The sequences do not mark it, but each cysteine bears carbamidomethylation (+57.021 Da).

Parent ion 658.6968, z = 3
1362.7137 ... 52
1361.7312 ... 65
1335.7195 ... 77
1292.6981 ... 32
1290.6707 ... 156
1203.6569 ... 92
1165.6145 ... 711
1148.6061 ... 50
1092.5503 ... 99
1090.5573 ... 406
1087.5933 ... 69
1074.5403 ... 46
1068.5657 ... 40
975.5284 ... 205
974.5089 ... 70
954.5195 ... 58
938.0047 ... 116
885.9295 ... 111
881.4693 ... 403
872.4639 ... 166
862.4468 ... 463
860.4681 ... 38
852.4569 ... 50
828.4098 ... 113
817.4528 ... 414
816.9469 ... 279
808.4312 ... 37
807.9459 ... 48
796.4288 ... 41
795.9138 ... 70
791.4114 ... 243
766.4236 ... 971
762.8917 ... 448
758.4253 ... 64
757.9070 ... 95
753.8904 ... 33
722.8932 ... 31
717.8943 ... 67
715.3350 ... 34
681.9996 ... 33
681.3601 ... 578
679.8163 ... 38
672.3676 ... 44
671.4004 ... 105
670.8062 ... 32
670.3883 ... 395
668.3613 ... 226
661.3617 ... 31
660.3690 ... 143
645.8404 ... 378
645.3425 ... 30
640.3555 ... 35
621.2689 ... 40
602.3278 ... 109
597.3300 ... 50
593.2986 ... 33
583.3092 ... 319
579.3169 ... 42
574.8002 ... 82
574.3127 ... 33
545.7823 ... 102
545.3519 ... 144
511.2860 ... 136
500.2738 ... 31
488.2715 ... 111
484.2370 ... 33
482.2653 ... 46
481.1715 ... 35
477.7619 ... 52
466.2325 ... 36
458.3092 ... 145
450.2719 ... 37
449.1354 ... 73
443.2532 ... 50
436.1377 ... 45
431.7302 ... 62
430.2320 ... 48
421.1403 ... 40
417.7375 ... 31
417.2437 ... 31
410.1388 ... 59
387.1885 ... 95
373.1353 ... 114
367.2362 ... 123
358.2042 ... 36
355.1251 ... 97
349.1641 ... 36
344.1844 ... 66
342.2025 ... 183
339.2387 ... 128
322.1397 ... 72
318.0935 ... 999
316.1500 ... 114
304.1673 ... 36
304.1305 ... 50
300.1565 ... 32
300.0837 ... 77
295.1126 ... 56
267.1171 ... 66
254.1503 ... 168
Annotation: internal PVG (254.1503) | b3 (342.2025) | internal LET (344.1844) | internal PNH (349.1641) | internal PVGL (367.2362) | b4 (443.2532) | y4 (458.3092) | y8 2+ (477.7619) | y10-NH3 2+ (574.8002) | b11 2+ (579.3169) | y10 2+ (583.3092) | y12 2+ (668.3613) | y6 (670.3883) | y13 2+ (717.8943) | y14-NH3 2+ (757.9070) | y14 2+ (766.4236) | y15-H2O 2+ (807.9459) | b15 2+ (808.4312) | y15 2+ (816.9469) | y7 (817.4528) | y16-H2O 2+ (872.4639) | y16 2+ (881.4693) | y17 2+ (938.0047) | y8 (954.5195) | y9 (1068.5657) | y10 (1165.6145) | y12 (1335.7195)
Best candidate: VLETPVGLPNHFPDVIAR, 0.99
Elemental formula: C91H144N24O25; Theoretical neutral mass: 1973.0734 Da; Precursor mass error: -2.5 ppm; Explained intensity: 41%; Bonds covered: 13 of 17; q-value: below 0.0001; Source protein: Pyruvate kinase (pyk, A0A7Y4IE55); Protein's organism: Myxococcus xanthus; Neutral mass: 1973.069 Da; Order taken from the database: G7-L8, P13-D14, I16-R18
Probable co-eluting peptide: SDDMYASIDLAMDKIER [z=3] - b3 (318.0935) | y3 (417.2437) | b4 (449.1354) | y5 (660.3690) | y6 (791.4114) | y7 (862.4468) | y8 (975.5284) | y9 (1090.5573) | y11 (1290.6707)

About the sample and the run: Taxonomy: Myxococcus xanthus. Experimental condition: material: cells; treatment: biotin 100 µM and cephalexin 35 µg/ml; time: 4 h; medium: 1% CTT liquid medium; extract: streptavidin enrichment of biotinylated proteins, on-bead tryptic digest. The proteins underwent trypsin digestion. The instrument was Orbitrap Exploris 480, and the fragmentation method was HCD.